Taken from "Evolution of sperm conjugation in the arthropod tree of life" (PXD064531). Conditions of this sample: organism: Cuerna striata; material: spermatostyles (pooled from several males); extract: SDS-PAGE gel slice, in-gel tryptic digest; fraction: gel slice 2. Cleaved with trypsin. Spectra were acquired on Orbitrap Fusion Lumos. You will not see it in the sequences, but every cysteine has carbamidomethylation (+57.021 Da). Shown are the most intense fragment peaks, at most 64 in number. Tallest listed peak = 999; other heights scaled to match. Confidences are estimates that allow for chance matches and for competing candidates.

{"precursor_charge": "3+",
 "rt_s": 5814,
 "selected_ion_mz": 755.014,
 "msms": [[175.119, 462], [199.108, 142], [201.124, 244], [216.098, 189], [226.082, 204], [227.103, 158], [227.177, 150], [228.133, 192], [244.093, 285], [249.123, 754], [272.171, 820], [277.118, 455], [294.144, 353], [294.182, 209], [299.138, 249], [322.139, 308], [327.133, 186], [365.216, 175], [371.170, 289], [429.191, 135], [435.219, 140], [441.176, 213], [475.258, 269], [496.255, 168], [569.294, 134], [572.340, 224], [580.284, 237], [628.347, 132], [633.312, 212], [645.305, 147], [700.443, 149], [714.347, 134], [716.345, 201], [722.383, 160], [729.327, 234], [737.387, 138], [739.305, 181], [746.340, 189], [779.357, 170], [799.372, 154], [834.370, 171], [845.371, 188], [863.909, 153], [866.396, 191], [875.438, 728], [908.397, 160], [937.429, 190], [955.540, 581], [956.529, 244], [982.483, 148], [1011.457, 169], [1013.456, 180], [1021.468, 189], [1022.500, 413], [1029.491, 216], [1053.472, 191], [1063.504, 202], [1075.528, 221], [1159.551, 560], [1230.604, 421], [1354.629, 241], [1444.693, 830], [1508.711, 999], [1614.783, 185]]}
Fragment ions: 294.182 -> y2; 365.216 -> y3; 496.255 -> y4; 633.312 -> y5; 875.438 -> y7; 1022.500 -> y8; 1159.551 -> y9; 580.284 -> y9²⁺; 1230.604 -> y10; 1614.783 -> y14; 277.118 -> b2; 799.372 -> y14-NH3²⁺; 863.909 -> y15-NH3²⁺; 249.123 -> a2; 228.133 -> int(GVA)
Possible peptides:
#1 FENEENNGVAHFLEHMAFK: 99%
Modifications: none; Molecular formula: C101H143N27O31S; Theoretical neutral mass: 2262.0164 Da; Intensity explained: 29%; Observed mass: 2262.020 Da; Order taken from the database: F1-E2, N3-E5, N6-V9, L13-E14, F18-K19